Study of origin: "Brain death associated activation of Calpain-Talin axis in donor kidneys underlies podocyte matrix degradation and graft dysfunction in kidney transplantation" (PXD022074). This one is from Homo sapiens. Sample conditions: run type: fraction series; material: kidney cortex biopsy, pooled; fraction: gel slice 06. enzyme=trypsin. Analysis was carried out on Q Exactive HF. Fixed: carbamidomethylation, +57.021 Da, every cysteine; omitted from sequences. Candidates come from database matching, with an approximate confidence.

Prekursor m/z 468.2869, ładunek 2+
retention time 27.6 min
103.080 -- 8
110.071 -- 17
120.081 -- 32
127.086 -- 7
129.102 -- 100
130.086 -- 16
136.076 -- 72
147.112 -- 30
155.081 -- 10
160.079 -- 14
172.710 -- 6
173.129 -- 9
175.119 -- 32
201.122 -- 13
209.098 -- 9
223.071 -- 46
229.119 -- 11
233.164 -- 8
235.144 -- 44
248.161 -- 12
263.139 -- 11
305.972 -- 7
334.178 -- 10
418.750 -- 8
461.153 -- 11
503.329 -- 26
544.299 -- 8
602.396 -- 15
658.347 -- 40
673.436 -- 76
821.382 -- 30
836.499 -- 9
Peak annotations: 136.076 -> immonium Y; 173.129 -> internal LS-CO; 175.119 -> y1+; 201.122 -> internal LS; 235.144 -> a2+; 263.139 -> b2+; 334.178 -> b3+; 418.750 -> y7++; 503.329 -> y4+; 602.396 -> y5+; 673.436 -> y6+; 836.499 -> y7+
Peptide: VYAVLSKR (confident)
Mods: none
Formula: C43H74N12O11
Precursor error: -0.8 ppm
Matched intensity: 43%
Residues the ladder does not order: L5-K7